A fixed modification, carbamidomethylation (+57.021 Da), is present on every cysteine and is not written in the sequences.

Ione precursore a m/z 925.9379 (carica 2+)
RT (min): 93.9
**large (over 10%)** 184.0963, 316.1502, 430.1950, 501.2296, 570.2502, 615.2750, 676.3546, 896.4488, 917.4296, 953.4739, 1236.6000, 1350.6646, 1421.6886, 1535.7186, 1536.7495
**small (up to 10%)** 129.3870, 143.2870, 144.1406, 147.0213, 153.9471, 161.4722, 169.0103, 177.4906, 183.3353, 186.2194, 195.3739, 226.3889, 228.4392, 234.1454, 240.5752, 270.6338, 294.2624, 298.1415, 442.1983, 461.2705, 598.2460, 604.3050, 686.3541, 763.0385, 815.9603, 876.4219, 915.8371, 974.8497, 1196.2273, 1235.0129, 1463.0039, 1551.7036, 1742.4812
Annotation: y11 at 1236.60; b2 at 316.15; b4 at 501.23; b5 at 615.28; y14 at 1535.72; y9 at 953.47; y12 at 1350.66; parent-NH3²⁺ at 917.43; b3 at 430.20; y8 at 896.45; y13 at 1421.69; y6 at 676.35; y2 at 234.15; b5-NH3 at 598.25; y4 at 461.27; b2-H2O at 298.14
Peptide matches:
1) SK(+100.02)NANPWGGYSQVQSK (prob. 0.99)
Chemical formula: C80H119N23O28
Monoisotopic mass: 1849.8595 Da
Mass error: +0.9 ppm
Precursor neutral mass: 1849.861 Da
Order not fixed by the main ion series: S1-K2, P6-W7, G9-Y10, S11-Q12, V13-Q14, S15-K16

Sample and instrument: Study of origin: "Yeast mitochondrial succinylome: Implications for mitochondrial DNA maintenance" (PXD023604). Sample from Saccharomyces cerevisiae. The sample: material: mitochondria (mitoplasts); genotype: wild type; extract: anti-succinyllysine enrichment. Digestion enzyme: trypsin. MS instrument: LTQ Orbitrap Elite | fragmentation: HCD.